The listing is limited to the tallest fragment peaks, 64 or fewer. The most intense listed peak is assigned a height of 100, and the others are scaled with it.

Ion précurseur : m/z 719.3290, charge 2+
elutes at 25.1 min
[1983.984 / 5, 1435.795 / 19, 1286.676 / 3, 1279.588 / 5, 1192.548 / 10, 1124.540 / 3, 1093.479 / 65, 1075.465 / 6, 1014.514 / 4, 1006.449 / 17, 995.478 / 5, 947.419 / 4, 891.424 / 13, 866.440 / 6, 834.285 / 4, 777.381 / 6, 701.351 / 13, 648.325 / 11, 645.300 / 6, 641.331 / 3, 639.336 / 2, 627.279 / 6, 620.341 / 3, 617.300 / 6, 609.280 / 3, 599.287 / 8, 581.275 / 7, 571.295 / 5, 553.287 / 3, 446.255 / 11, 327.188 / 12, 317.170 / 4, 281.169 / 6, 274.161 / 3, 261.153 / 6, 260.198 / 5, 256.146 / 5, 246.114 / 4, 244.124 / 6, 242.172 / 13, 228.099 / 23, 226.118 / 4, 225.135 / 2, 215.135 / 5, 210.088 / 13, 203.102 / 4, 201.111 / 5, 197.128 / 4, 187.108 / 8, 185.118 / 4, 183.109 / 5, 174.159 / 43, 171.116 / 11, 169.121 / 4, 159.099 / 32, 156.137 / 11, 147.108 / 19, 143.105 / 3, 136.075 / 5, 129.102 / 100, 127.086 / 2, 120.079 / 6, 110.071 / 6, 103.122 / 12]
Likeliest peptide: ASSVSDNESDWLK (99%)
Theoretical neutral mass: 1436.6420 Da | Error: +1.0 ppm | Precursor neutral mass: 1436.643 Da | Termini: one end was not made by the enzyme | Residues the ladder does not order: A1-S2, E8-W11, L12-K13
Fragment matches:
[1983.984 / 5 "none", 1435.795 / 19 "none", 1286.676 / 3 "none", 1279.588 / 5 "y11", 1192.548 / 10 "y10", 1124.540 / 3 "none", 1093.479 / 65 "y9", 1075.465 / 6 "y9-H2O", 1014.514 / 4 "none", 1006.449 / 17 "y8", 995.478 / 5 "none", 947.419 / 4 "none", 891.424 / 13 "y7", 866.440 / 6 "none", 834.285 / 4 "none", 777.381 / 6 "y6", 701.351 / 13 "none", 648.325 / 11 "none", 645.300 / 6 "none", 641.331 / 3 "none", 639.336 / 2 "none", 627.279 / 6 "none", 620.341 / 3 "none", 617.300 / 6 "none", 609.280 / 3 "none", 599.287 / 8 "none", 581.275 / 7 "none", 571.295 / 5 "none", 553.287 / 3 "none", 446.255 / 11 "none", 327.188 / 12 "none", 317.170 / 4 "none", 281.169 / 6 "none", 274.161 / 3 "none", 261.153 / 6 "none", 260.198 / 5 "y2", 256.146 / 5 "none", 246.114 / 4 "none", 244.124 / 6 "none", 242.172 / 13 "none", 228.099 / 23 "b3-H2O", 226.118 / 4 "none", 225.135 / 2 "none", 215.135 / 5 "none", 210.088 / 13 "none", 203.102 / 4 "none", 201.111 / 5 "none", 197.128 / 4 "none", 187.108 / 8 "none", 185.118 / 4 "none", 183.109 / 5 "none", 174.159 / 43 "none", 171.116 / 11 "none", 169.121 / 4 "none", 159.099 / 32 "none", 156.137 / 11 "none", 147.108 / 19 "none", 143.105 / 3 "none", 136.075 / 5 "none", 129.102 / 100 "y1-H2O", 127.086 / 2 "none", 120.079 / 6 "none", 110.071 / 6 "none", 103.122 / 12 "none"]

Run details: Cleavage enzyme: trypsin.